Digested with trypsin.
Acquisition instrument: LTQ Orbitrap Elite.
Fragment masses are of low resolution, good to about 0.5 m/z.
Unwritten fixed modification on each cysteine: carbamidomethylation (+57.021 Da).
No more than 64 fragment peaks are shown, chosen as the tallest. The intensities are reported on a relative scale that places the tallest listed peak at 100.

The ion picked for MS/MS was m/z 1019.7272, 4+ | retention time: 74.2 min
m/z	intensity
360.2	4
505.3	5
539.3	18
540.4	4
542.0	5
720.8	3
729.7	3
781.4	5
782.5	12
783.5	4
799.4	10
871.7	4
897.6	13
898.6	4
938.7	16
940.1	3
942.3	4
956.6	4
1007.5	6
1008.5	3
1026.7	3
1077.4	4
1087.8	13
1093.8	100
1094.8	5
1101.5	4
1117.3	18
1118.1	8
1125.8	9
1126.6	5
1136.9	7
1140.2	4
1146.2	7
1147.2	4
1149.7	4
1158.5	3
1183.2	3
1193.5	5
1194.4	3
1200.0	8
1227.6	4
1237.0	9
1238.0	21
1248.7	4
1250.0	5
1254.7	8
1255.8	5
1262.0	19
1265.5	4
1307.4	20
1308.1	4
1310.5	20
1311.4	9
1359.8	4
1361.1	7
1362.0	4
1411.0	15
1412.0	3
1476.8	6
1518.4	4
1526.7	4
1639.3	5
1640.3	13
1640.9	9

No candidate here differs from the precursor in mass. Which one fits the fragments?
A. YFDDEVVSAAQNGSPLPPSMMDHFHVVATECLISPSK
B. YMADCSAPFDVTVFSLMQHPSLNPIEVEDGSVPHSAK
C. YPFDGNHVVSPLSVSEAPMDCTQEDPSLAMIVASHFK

It is B, YMADCSAPFDVTVFSLMQHPSLNPIEVEDGSVPHSAK. Matched b and y ion counts: 6 for A, 23 for B and 3 for C.

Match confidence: confident, 99%
Marked peaks: y5 (539.3); y5 iso1 (540.4); b7-H2O (781.4); y8 (782.5); y8 iso1 (783.5); b7 (799.4); y9 (897.6); y9 iso1 (898.6); y18++ (938.7); y10 (1026.7); y31+++ (1117.3); y11 (1125.8); y11 iso1 (1126.6); y21++ (1136.9); b20++ (1149.7); b10 (1158.5); y23++ (1237.0); y34+++ (1238.0); y12 (1254.7); y12 iso1 (1255.8); y24++ (1310.5); y25++ (1359.8)